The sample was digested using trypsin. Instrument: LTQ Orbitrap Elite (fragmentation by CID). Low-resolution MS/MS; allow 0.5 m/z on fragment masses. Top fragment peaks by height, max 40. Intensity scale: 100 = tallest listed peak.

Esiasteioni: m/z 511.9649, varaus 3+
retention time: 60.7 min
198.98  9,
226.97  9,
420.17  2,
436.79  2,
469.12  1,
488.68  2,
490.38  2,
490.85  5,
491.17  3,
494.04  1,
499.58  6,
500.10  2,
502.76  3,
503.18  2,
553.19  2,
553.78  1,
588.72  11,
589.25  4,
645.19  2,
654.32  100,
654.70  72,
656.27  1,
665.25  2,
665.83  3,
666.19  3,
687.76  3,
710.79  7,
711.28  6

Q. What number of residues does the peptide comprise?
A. Peptide length = 14 residues.

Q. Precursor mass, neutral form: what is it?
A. (m/z − 1.00728) × 3 = 1532.873 Da.

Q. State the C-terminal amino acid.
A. K = lysine.

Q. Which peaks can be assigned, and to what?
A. {"654.32": "y12++", "588.72": "y11++ or b11++", "198.98": "a2", "226.97": "b2", "710.79": "y13++", "436.79": "y12+++"}

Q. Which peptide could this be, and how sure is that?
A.
1) LLMAEHPGLNVIVK (0.99)

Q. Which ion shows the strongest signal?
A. You are looking at y12++ at m/z 654.32, which corresponds to the last 12 residues (MAEHPGLNVIVK), charge 2+.

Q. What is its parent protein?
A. Substrate-binding domain-containing protein (A4A59_019955, A0ACD5F291, Rhizobium leguminosarum), residues 53 to 66; the same sequence is also encoded elsewhere (other genes: 12).

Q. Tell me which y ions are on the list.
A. y12 and y13.